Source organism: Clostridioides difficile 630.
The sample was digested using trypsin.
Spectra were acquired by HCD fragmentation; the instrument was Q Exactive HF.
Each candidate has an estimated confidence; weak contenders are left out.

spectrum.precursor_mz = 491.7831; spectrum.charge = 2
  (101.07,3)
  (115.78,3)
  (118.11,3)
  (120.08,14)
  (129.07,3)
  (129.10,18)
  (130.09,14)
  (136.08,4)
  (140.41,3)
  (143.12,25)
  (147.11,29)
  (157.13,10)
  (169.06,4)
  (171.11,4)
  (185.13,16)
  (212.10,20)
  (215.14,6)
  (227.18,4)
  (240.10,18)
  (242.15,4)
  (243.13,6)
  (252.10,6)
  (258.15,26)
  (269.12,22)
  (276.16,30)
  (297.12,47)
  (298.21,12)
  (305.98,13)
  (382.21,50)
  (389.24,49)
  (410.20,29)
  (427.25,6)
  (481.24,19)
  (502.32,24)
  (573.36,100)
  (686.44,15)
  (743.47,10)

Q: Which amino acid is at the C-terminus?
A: K, that is, lysine.

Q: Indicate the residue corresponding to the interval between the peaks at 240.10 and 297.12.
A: The observed gap, 57.02, agrees with the residue mass of glycine (G), 57.02.

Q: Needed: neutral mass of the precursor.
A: Mass (neutral) 981.552 Da, computed as (m/z − 1.00728) × 2.

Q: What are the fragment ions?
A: [(147.11, "y1 +K"), (276.16, "y2 +E"), (389.24, "y3 +L"), (502.32, "y4 +I"), (573.36, "y5 +A"), (686.44, "y6 +I"), (743.47, "y7 +G"), (169.06, "b2 +(-17.03)-QG"), (240.10, "b3 +A"), (297.12, "b4 +G"), (410.20, "b5 +I"), (481.24, "b6 +A"), (129.10, "y1-H2O"), (130.09, "y1-NH3"), (258.15, "y2-H2O"), (212.10, "a3"), (269.12, "a4"), (382.21, "a5"), (129.07, "int. GA"), (143.12, "int. GI-CO"), (157.13, "int. IA-CO"), (171.11, "int. GI"), (185.13, "int. IA"), (215.14, "int. LE-CO"), (227.18, "int. IL"), (242.15, "int. AGI"), (243.13, "int. LE"), (298.21, "int. IAI"), (427.25, "int. AILE"), (101.07, "imm(Q)")]

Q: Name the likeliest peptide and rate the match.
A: (-17.03)-QGAGIAILEK
How sure: secure, 99%
Runners-up: none found

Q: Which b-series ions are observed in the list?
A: b2, b3, b4, b5 and b6.

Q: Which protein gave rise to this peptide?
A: UDP-N-acetylglucosamine--N-acetylmuramyl-(pentapeptide) pyrophosphoryl-undecaprenol N-acetylglucosamine transferase (murG, Q182Y6), residues 309 to 318.

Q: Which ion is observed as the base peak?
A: m/z 573.36: y5, the last 5 residues (AILEK), charge 1+.

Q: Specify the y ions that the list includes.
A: y1, y2, y3, y4, y5, y6 and y7.